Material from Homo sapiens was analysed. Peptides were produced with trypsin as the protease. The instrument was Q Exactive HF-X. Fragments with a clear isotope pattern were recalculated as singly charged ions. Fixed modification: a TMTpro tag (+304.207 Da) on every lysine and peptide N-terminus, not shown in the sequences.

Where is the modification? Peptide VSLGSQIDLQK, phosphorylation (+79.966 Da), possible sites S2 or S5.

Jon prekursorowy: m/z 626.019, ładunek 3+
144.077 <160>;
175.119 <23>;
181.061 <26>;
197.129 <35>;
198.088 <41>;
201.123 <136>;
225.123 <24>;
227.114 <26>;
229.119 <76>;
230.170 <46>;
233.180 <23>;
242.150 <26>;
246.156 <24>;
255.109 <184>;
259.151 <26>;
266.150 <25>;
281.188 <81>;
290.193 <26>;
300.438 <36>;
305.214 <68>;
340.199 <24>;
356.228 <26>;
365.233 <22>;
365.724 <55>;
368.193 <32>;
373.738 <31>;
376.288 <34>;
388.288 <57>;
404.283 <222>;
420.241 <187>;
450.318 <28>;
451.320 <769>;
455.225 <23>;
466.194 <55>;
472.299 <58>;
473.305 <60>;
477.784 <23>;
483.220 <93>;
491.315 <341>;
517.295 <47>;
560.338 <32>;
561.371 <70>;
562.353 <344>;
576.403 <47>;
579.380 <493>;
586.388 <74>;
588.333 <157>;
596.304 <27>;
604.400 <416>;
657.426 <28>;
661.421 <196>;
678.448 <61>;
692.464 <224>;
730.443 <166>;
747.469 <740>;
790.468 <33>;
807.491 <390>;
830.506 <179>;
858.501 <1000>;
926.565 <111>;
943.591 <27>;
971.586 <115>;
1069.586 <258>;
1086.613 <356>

Judged by b2+ at 491.315, b3+ at 604.400 and b4+ at 661.421, the fit is to S5 and not to S2. Site assignment: S5 (VSLGS[Phospho]QIDLQK).

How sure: 0.99
Peak labels:
201.123	int SL
229.119	int ID
242.150	int QI
290.193	y2++
305.214	cleaved tag
376.288	a1+
404.283	b1+
451.320	y1+
473.305	b2-H2O+
491.315	b2+
561.371	y2-H2O+
562.353	y2-NH3+
576.403	a3+
579.380	y2+
586.388	b3-H2O+
604.400	b3+
661.421	b4+
692.464	y3+
730.443	b5-H3PO4+
790.468	y4-NH3+
807.491	y4+
858.501	b6-H3PO4+
971.586	b7-H3PO4+
1086.613	b8-H3PO4+